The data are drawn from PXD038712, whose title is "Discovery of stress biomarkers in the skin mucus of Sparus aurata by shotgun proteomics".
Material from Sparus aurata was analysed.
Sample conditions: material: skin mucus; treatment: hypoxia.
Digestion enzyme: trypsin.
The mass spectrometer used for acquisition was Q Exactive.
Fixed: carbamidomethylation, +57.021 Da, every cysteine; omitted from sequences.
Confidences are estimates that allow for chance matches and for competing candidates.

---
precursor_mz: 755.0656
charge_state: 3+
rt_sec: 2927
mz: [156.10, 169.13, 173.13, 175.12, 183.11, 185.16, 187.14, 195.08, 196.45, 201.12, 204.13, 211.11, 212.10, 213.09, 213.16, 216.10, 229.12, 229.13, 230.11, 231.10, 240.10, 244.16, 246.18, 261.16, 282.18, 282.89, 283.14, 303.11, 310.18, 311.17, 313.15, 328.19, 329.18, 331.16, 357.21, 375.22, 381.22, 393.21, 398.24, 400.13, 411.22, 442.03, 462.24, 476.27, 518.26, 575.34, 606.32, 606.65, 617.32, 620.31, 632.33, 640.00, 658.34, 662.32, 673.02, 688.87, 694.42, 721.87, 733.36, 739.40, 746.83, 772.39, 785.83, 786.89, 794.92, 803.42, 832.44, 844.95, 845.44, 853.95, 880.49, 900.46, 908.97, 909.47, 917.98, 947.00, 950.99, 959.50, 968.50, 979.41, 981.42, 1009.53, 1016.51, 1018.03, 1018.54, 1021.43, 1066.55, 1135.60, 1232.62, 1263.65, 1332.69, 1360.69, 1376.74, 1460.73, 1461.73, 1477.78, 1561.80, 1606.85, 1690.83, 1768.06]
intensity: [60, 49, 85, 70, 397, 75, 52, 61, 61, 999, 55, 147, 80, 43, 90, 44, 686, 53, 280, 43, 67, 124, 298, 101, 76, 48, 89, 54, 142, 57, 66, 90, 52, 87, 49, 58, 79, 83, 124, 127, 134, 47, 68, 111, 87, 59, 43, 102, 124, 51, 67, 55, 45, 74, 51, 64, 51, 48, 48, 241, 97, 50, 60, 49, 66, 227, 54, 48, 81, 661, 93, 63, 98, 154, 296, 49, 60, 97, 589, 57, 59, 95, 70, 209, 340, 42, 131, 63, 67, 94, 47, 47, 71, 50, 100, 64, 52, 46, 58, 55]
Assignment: EVVTQTQTLQTSRSEVTEVK
Probability correct: 99%
Monoisotopic mass: 2262.1703 Da
Precursor mass error: +2.1 ppm
Source protein: Keratin, type I cytoskeletal 13-like (LOC115575999, A0A671WCZ8)
Protein's organism: Sparus aurata
Annotated peaks:
a(2)+ 201.12
b(2)+ 229.12
y(15)++ 853.95
y(17)++ 968.50
y(18)++ 13C 1018.54
y(2)+ 246.18
y(16)++ 917.98
internal TQ 230.11
y(13)++ 739.40
y(14)++ 803.42
y(18)++ 1018.03
y(16)-NH3++ 909.47
b(2)-H2O+ 211.11
b(3)-H2O+ 310.18
b(4)-H2O+ 411.22
y(4)+ 476.27
y(16)-H2O++ 908.97
y(17)-H2O++ 959.50
y(18)-NH3++ 1009.53
y(11)+ 1263.65
b(3)+ 328.19
internal TQT 331.16
y(15)-NH3++ 845.44
internal TQ-H2O 212.10
y(12)+ 1376.74
y(11)++ 632.33
y(14)-NH3++ 794.92
internal TQT-H2O 313.15
y(13)+ 1477.78
y(12)++ 688.87
y(10)+ 1135.60
y(5)+ 575.34
y(3)+ 375.22
internal VTQ-H2O 311.17
internal VTQ 329.18
y(3)-H2O+ 357.21
y(15)-H2O++ 844.95
b(6)+ 658.34
internal TE 231.10
internal TE-H2O 213.09